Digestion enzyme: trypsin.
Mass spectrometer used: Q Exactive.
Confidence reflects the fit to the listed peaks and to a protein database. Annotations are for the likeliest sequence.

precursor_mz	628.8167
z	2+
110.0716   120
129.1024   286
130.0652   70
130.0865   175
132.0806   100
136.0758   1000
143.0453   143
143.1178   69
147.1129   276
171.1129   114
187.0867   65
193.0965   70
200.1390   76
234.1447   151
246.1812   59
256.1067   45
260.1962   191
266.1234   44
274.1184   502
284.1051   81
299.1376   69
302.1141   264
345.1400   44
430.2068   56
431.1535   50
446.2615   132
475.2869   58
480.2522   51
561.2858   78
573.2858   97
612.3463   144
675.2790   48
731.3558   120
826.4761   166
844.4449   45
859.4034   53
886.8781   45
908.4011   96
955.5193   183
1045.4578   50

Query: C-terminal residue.
The residue is lysine (K).

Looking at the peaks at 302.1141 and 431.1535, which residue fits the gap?
The spacing of 129.0394 matches glutamate (E), whose residue mass is 129.0426.

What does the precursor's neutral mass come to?
Taking the proton mass 1.00728 off the m/z and then multiplying by 2 gives 1255.619 Da.

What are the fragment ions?
274.12: a2
129.10: y1-H2O
147.11: y1
302.11: b2
955.52: y8
130.09: y1-NH3
826.48: y7
234.14: y2
612.35: y5
110.07: imm H
284.11: b2-H2O
475.29: y4
480.25: internal TIHQ
431.15: b3

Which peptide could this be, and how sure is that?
{"DWETIHQISK": 0.99}